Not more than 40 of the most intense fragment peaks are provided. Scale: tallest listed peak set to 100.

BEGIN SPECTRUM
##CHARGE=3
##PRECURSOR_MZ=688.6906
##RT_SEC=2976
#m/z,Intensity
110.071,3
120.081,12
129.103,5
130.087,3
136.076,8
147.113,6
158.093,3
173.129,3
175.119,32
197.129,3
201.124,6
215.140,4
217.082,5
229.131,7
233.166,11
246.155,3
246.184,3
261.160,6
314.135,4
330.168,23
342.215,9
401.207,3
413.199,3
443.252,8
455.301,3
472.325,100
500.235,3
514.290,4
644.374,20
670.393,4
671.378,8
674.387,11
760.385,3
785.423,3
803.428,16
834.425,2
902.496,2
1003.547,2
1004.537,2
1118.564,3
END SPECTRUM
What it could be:
1) FLSPSEVSVDTVEGGNTVVK (confident, 99%)
PTMs: none | Theoretical neutral mass: 2063.0423 Da | Precursor mass error: +3.7 ppm | Matched intensity: 35% | Cleavages seen: 10 of 19 | Observed mass: 2063.050 Da | Order not fixed by the main ion series: F1-L2, S3-V7, S8-V9, G14-T17
Assignments: 330.168 [int. TVE]; 803.428 [y(8)]; 120.081 [Imm-F]; 674.387 [y(7)]; 233.166 [a(2)]; 261.160 [b(2)]; 147.113 [y(1)]; 129.103 [y(1)-18]; 215.140 [y(4)-17^2+]; 314.135 [int. PSE]; 785.423 [y(8)-18]; 500.235 [int. PSEVS]; 401.207 [int. VSVD]; 246.184 [y(2)]; 173.129 [y(3)^2+]; 760.385 [b(7)]; 1118.564 [y(11)]; 130.087 [y(1)-17]; 1003.547 [y(10)]; 902.496 [y(9)]

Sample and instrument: The proteins were cleaved with trypsin. The method of fragmentation was HCD.